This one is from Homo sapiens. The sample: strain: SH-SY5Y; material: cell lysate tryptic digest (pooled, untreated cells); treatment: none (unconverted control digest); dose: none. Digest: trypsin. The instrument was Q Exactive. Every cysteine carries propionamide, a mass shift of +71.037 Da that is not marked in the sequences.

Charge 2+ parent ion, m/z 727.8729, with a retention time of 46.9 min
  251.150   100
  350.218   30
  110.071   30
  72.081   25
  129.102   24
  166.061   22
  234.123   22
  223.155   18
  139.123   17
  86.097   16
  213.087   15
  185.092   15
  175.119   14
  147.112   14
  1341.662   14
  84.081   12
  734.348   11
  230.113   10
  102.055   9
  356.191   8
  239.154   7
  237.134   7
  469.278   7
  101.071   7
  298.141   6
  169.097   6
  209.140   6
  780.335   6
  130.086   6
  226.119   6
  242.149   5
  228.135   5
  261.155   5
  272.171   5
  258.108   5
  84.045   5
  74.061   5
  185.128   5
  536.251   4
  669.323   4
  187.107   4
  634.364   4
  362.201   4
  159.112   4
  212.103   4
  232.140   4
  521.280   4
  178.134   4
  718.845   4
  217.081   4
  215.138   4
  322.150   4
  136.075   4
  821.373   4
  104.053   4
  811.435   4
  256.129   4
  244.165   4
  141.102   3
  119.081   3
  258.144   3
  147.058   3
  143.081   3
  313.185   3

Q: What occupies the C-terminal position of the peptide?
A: Lysine [K].

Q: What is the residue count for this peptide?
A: Residues: 13.

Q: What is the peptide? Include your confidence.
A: LHVGNISPTCTNK [99%]

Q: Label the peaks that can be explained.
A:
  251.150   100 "b2"
  350.218   30 "b3"
  110.071   30 "imm H"
  72.081   25 "imm V"
  129.102   24 "y1-H2O"
  166.061   22 "n/a"
  234.123   22 "n/a"
  223.155   18 "a2"
  139.123   17 "n/a"
  86.097   16 "imm L/I"
  213.087   15 "n/a"
  185.092   15 "int. SP"
  175.119   14 "n/a"
  147.112   14 "y1"
  1341.662   14 "y12"
  84.081   12 "imm K-NH3"
  734.348   11 "y6"
  230.113   10 "n/a"
  102.055   9 "n/a"
  356.191   8 "n/a"
  239.154   7 "n/a"
  237.134   7 "int. HV"
  469.278   7 "n/a"
  101.071   7 "n/a"
  298.141   6 "n/a"
  169.097   6 "n/a"
  209.140   6 "int. HV-CO"
  780.335   6 "n/a"
  130.086   6 "y1-NH3"
  226.119   6 "n/a"
  242.149   5 "n/a"
  228.135   5 "int. NI"
  261.155   5 "y2"
  272.171   5 "n/a"
  258.108   5 "n/a"
  84.045   5 "n/a"
  74.061   5 "imm T"
  185.128   5 "n/a"
  536.251   4 "y4"
  669.323   4 "n/a"
  187.107   4 "n/a"
  634.364   4 "b6"
  362.201   4 "y3"
  159.112   4 "n/a"
  212.103   4 "n/a"
  232.140   4 "n/a"
  521.280   4 "b5"
  178.134   4 "n/a"
  718.845   4 "n/a"
  217.081   4 "n/a"
  215.138   4 "n/a"
  322.150   4 "n/a"
  136.075   4 "n/a"
  821.373   4 "y7"
  104.053   4 "n/a"
  811.435   4 "n/a"
  256.129   4 "n/a"
  244.165   4 "n/a"
  141.102   3 "n/a"
  119.081   3 "n/a"
  258.144   3 "n/a"
  147.058   3 "n/a"
  143.081   3 "n/a"
  313.185   3 "n/a"

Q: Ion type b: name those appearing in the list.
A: b2, b3, b5 and b6.